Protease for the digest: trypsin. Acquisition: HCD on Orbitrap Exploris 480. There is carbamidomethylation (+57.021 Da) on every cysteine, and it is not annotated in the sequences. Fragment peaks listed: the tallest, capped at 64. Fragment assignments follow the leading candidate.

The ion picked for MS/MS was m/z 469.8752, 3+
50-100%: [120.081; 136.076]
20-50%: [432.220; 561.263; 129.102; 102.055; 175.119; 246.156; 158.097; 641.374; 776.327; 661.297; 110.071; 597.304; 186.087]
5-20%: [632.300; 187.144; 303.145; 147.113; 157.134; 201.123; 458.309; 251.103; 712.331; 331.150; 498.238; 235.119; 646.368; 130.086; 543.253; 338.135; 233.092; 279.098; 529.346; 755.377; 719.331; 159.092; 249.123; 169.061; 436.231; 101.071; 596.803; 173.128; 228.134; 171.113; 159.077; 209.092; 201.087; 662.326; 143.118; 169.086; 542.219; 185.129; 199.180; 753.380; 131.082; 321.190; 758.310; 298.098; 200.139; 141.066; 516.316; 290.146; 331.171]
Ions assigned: y1+ +R 175.119, y2+ +A 246.156, y4+ +GE 432.220, y5+ +E 561.263, y6+ +A 632.300, y7+ +S 719.331, b4+ 542.219, y5-H2O+ 543.253, b6-H2O+ 758.310, Imm-E 102.055, Imm-H 110.071, Imm-F 120.081
Best candidate: FPHCFSAEGEAR - near certain, 99%
Modifications: only the fixed ones
Theoretical neutral mass: 1406.6037 Da
Explained intensity: 33%
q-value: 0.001
Measured neutral mass: 1406.604 Da
Order taken from the database: F1-C4, G9-E10